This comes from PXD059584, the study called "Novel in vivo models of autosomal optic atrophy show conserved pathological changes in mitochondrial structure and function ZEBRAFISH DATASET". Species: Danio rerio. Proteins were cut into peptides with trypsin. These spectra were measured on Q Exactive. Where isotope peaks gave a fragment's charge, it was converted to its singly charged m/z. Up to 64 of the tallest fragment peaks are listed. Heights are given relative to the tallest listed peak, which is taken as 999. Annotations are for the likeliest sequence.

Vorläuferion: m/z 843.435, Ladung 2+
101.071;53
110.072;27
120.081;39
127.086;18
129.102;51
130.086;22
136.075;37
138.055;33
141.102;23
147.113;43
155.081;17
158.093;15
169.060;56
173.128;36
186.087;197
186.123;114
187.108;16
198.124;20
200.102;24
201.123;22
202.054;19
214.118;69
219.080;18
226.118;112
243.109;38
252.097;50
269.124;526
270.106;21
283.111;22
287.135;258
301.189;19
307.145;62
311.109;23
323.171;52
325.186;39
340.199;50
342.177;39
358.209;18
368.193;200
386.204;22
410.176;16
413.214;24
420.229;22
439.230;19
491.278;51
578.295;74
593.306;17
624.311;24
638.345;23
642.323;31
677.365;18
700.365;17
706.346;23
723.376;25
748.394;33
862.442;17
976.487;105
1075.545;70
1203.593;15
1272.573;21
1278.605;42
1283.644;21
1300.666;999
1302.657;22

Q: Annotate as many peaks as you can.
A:
- 147.113: y1 +K
- 307.145: y2 +C(cam)
- 420.229: y3 +L
- 578.295: y5 +SA
- 677.365: y6 +V
- 748.394: y7 +A
- 862.442: y8 +N
- 976.487: y9 +N
- 1075.545: y10 +V
- 1300.666: y12 +PQ
- 700.365: y13^2+ +V
- 186.087: b2 +GQ
- 287.135: b3 +T
- 386.204: b4 +V
- 129.102: y1-H2O
- 130.086: y1-NH3
- 1283.644: y12-NH3
- 642.323: y12-NH3^2+
- 169.060: b2-NH3
- 269.124: b3-H2O
- 270.106: b3-NH3
- 368.193: b4-H2O
- 593.306: b6-H2O
- 158.093: a2
- 358.209: a4
- 173.128: internal TV-CO
- 186.123: internal VN-CO
- 187.108: internal VS
- 198.124: internal PQ-CO
- 201.123: internal TV
- 214.118: internal VN
- 226.118: internal PQ
- 325.186: internal VPQ
- 342.177: internal QVN
- 439.230: internal PQVN
- 624.311: internal PQVNNA
- 101.071: imm(Q)

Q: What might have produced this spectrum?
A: GQTVPQVNNAVSALC(cam)K [very high]

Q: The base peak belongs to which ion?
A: The m/z 1300.666 peak is y12, meaning the last 12 residues (PQVNNAVSALCK), charge 1+.

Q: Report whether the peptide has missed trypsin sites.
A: None.

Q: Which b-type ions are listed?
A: b2, b3 and b4.

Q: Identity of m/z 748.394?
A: That peak, m/z 748.394, is y7: the last 7 residues (AVSALCK), charge 1+.